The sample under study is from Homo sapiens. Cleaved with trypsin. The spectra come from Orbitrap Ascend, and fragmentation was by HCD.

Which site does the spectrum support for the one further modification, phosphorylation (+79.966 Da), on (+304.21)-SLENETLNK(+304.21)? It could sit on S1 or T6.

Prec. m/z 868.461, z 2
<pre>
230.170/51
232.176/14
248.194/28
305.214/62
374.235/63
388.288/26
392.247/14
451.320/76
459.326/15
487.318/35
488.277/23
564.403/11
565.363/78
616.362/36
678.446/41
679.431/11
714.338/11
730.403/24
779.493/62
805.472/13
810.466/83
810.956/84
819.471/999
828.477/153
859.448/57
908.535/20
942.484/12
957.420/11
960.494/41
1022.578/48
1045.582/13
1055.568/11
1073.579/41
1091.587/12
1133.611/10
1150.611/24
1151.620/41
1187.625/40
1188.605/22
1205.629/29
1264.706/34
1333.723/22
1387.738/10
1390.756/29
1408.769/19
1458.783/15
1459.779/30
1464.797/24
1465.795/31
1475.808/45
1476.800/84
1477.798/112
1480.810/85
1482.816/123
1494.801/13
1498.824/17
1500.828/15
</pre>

The peptide is (+304.21)-S(+79.97)LENETLNK(+304.21); the site is S1. S1 accounts for y4+ at 779.493, y6+ at 1022.578 and y7+ at 1151.620, which T6 cannot do.

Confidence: 99%
Ion assignments: y1+ (451.320), y2+ (565.363), y3+ (678.446), y4+ (779.493), y5+ (908.535), y6+ (1022.578), y7+ (1151.620), y8+ (1264.706), b3+ (714.338), b5+ (957.420), y7-H2O+ (1133.611), b2-H3PO4+ (487.318), b3-H3PO4+ (616.362), b4-H3PO4+ (730.403), b6-H3PO4+ (960.494), b7-H3PO4+ (1073.579), b8-H3PO4+ (1187.625), parent-H3PO4++ (819.471), parent-H2O++ (859.448), tag ion (305.214)